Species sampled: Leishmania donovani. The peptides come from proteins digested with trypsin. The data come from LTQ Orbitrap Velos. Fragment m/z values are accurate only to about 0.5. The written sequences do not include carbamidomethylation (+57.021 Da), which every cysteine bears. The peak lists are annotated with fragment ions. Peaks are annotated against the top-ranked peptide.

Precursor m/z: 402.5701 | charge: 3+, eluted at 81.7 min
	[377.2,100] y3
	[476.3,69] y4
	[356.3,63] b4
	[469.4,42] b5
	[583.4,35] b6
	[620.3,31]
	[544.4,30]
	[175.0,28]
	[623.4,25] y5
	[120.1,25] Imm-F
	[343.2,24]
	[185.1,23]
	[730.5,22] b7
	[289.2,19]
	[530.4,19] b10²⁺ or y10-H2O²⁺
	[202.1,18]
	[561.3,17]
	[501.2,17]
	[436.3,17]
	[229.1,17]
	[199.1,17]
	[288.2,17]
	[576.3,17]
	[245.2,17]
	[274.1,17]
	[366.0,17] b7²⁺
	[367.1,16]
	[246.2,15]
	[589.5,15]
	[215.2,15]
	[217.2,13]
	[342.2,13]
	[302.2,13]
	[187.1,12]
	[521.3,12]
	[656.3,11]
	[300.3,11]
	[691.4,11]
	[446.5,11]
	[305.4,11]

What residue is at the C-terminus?
Residue: lysine (K).

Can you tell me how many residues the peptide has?
A total of 11 residues.

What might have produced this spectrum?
{"KGVAINFVTEK": "99%"}

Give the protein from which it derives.
Probable eukaryotic initiation factor 4A (CGC20_4560, A0A3S5H4X0), residues 364 to 374.